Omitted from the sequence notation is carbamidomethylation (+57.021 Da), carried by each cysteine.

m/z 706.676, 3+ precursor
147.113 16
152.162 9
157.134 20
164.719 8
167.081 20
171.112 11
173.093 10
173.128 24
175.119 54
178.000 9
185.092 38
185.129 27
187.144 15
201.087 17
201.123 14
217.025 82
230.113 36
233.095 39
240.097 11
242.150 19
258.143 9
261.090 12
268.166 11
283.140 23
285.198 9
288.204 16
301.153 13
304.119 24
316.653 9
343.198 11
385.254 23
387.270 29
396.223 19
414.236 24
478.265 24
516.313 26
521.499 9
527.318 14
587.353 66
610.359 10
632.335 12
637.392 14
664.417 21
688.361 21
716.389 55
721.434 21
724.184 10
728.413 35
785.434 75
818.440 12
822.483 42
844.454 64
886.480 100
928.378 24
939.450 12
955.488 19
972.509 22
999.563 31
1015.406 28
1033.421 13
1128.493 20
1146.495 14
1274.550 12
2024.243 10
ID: EMAEERAESLQQEAEVLR, almost certain
Mods: none | Chemical formula: C86H144N26O34S | Bond coverage: 10 of 17 | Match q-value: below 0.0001 | Taxon: Bos taurus | Precursor neutral mass: 2117.006 Da | Order not fixed by the main ion series: E1-M2, A3-S9
Explained peaks: 175.119 y1+ | 233.095 a2+ | 261.090 b2+ | 288.204 y2+ | 387.270 y3+ | 516.313 y4+ | 587.353 y5+ | 716.389 y6+ | 844.454 y7+ | 928.378 b8-H2O+ | 955.488 y8-NH3+ | 972.509 y8+ | 1015.406 b9-H2O+ | 1033.421 b9+ | 1128.493 b10-H2O+ | 1146.495 b10+ | 1274.550 b11+
Probable co-eluting peptide: LATQLTGPVM(+15.99)PIR (2+), giving 185.129 b2+ | 385.254 y3+ | 414.236 b4+ | 527.318 b5+ | 728.413 y6+ | 785.434 y7+ | 886.480 y8+ | 999.563 y9+

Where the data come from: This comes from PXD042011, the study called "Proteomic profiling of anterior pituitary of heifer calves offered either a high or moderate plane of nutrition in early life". This one is from Bos taurus. The protease used was trypsin. The measurements used Q Exactive HF as the mass spectrometer and HCD for fragmentation.